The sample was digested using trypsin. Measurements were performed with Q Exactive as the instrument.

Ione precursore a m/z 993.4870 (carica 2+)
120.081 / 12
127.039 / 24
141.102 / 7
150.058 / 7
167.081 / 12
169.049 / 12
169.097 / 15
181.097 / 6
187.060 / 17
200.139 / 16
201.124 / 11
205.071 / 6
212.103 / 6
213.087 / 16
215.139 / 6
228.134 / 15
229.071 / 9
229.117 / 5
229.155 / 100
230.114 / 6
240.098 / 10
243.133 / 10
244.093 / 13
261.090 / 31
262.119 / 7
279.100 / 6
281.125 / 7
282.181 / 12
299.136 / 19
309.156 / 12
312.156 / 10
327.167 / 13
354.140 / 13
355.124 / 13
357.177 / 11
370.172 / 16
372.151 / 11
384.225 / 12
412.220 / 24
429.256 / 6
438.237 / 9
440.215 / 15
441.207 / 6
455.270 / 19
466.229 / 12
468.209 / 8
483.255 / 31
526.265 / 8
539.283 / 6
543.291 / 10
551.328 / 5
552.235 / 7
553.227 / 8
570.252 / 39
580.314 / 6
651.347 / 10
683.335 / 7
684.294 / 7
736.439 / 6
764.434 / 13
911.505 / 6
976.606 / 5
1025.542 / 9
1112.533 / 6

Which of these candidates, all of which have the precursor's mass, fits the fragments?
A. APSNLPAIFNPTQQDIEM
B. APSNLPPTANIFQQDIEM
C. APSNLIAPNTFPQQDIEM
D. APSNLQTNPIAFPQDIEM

Answer: A, APSNLPAIFNPTQQDIEM. For the b and y ions, the match counts are 10 for A, 6 for B, 6 for C and 5 for D.

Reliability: 99%
Peak annotations: 120.081 F immonium; 141.102 a2+; 150.058 y1+; 169.097 b2+; 228.134 a3+; 261.090 y2-H2O+; 279.100 y2+; 281.125 int(PSN-H2O); 282.181 int(LPA); 299.136 int(PSN); 309.156 int(PTQ-H2O); 327.167 int(PTQ); 357.177 int(QDI); 370.172 b4+; 372.151 int(QQD); 412.220 int(PSNL); 441.207 int(NPTQ); 466.229 b5-NH3+; 483.255 b5+; 543.291 int(PAIFN); 570.252 int(PTQQD); 580.314 b6+; 651.347 b7+; 683.335 int(PTQQDI); 736.439 a8+; 764.434 b8+; 911.505 b9+; 1025.542 b10+